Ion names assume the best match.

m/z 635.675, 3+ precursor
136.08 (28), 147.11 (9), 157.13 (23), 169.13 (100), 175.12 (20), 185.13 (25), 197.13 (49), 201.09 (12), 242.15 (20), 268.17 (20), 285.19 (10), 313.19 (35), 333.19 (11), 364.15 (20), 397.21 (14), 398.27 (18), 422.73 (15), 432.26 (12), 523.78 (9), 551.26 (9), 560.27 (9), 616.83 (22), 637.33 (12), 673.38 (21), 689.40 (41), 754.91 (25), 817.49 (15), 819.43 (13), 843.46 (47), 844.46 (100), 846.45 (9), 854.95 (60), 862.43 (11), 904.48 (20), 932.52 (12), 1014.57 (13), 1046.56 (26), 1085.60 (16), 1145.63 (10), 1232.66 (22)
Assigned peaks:
y1+ +R: 175.12
y3+ +TG: 333.19
y4+ +V: 432.26
y7+ +GSI: 689.40
y8+ +K: 817.49
y9+ +D: 932.52
y10+ +N: 1046.56
y10++: 523.78
y11+ +V: 1145.63
y12+ +S: 1232.66
y12++: 616.83
y13++ +L: 673.38
y14++ +Y: 754.91
y15++ +E: 819.43
y16++ +A: 854.95
y17++ +V: 904.48
b2+ +PV: 197.13
b3+ +A: 268.17
b4+ +E: 397.21
b5+ +Y: 560.27
b12++: 637.33
a2+: 169.13
int AE: 201.09
int AEY: 364.15
imm(Y): 136.08
Sequence: PVAEYLSVNDKGSIVTGR (confidence 0.99)
Molecular formula: C83H137N23O28
Matched intensity: 63%
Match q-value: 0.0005
Neutral mass: 1904.003 Da
Order not shown by the fragments: S13-I14, T16-G17

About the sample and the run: Digestion was done with trypsin. The instrument was Q Exactive HF-X, and the fragmentation method was HCD.